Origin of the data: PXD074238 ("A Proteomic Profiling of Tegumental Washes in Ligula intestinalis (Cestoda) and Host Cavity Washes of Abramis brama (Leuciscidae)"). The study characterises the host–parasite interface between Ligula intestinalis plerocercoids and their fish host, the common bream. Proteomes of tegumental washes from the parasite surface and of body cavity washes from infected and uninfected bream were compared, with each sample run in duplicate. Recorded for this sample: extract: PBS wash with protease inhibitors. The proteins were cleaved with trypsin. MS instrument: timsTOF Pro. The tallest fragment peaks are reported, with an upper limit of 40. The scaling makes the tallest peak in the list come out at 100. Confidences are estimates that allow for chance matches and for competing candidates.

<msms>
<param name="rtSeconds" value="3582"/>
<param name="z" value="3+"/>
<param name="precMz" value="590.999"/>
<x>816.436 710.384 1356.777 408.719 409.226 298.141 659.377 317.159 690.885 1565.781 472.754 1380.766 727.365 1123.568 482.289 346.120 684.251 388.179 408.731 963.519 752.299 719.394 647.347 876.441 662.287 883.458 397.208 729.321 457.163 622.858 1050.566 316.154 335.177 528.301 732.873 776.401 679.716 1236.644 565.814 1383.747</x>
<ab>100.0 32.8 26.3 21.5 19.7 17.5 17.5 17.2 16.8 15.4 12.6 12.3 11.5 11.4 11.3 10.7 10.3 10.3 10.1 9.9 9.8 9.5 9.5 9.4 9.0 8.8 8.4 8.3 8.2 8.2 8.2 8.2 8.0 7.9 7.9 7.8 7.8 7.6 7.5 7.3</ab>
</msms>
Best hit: N[+0.9840]SLVLLWKPPVYQGR
ID confidence: 0.85
PTMs: deamidation on N1; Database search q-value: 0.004; Precursor neutral mass: 1769.975 Da
Ion assignments: 298.14 is b3-H2O; 316.15 is b3; 397.21 is b4-H2O; 408.72 is y7++; 528.30 is b5; 565.81 is y9++; 719.39 is y6; 816.44 is y7; 1356.78 is y11